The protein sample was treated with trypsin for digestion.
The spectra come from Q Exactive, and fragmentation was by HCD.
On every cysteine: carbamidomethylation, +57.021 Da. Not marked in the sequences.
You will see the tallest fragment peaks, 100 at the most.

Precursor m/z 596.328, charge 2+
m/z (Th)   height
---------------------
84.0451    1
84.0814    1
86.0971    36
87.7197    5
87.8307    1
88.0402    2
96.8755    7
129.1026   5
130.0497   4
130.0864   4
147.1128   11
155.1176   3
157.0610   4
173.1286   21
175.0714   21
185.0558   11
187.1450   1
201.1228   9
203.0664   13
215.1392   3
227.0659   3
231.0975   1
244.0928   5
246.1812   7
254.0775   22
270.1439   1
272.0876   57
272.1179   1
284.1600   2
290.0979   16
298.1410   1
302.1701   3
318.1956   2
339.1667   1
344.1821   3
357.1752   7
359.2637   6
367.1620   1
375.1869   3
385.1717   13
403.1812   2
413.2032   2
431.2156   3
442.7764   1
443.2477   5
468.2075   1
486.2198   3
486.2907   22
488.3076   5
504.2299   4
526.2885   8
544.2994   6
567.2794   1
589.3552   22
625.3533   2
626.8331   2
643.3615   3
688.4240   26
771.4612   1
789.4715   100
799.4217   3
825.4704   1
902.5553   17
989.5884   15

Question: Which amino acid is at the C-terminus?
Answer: K, lysine.

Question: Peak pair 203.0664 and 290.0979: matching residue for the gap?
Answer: With a residue mass of 87.0320, serine (S) matches the gap of 87.0315.

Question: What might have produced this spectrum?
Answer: DSSITVTELVK
Match probability: 99%

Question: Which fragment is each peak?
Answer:
147.1128: y1+
246.1812: y2+
359.2637: y3+
488.3076: y4+
589.3552: y5+
688.4240: y6+
789.4715: y7+
902.5553: y8+
989.5884: y9+
203.0664: b2+
290.0979: b3+
403.1812: b4+
504.2299: b5+
129.1026: y1-H2O+
130.0864: y1-NH3+
771.4612: y7-H2O+
442.7764: y8-H2O++
486.2907: y9-H2O++
185.0558: b2-H2O+
272.0876: b3-H2O+
385.1717: b4-H2O+
486.2198: b5-H2O+
88.0402: a1+
175.0714: a2+
375.1869: a4+
173.1286: int SI-CO
187.1450: int IT-CO
201.1228: int SI
215.1392: int IT
231.0975: int TE
284.1600: int SIT-H2O
302.1701: int SIT
344.1821: int TEL
431.2156: int TVTE
443.2477: int VTEL
84.0451: imm E-H2O
84.0814: imm K-NH3
86.0971: imm L/I